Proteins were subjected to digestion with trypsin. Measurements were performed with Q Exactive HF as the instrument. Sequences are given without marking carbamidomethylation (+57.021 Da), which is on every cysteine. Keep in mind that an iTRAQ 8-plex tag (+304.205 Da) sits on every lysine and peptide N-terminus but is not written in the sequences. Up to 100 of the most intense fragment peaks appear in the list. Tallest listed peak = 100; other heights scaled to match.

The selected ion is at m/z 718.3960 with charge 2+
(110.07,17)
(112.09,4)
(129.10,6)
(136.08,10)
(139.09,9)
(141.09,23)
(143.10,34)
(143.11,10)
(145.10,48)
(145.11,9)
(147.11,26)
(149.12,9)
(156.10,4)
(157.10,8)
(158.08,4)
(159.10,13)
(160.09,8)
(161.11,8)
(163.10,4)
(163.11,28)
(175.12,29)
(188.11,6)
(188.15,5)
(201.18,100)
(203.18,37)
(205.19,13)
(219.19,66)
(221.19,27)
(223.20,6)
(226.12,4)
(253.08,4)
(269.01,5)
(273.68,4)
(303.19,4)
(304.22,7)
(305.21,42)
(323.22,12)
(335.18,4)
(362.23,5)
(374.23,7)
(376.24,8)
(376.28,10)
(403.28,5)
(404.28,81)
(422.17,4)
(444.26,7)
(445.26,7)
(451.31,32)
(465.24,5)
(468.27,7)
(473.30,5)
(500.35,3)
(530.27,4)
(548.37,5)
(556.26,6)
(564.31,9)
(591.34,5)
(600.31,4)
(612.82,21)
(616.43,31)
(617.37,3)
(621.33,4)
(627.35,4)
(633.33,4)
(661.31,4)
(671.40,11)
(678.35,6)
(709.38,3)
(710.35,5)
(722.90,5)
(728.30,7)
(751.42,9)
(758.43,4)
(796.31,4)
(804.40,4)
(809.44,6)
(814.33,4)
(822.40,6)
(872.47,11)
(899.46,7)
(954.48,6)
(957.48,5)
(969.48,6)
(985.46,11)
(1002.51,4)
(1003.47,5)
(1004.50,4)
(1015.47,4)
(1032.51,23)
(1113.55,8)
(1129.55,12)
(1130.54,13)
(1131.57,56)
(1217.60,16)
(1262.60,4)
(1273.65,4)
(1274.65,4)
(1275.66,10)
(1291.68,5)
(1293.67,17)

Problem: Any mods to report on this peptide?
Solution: No.

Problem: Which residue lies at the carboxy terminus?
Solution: It is lysine (K).

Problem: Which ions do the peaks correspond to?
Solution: 451.31 (y1) | 671.40 (y3) | 758.43 (y4) | 872.47 (y6) | 1032.51 (y7) | 404.28 (b1) | 564.31 (b2) | 621.33 (b3) | 678.35 (b4) | 822.40 (b6) | 985.46 (b7) | 1015.47 (y7-NH3) | 804.40 (b6-H2O) | 376.28 (a1) | 709.38 (p-H2O++) | 136.08 (imm. Y) | 305.21 (tag ion)

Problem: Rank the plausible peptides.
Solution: {"VCGGSGYK": 0.99}

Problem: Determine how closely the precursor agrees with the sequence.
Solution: The m/z should be 718.3948 in theory, so the error is +1.7 ppm.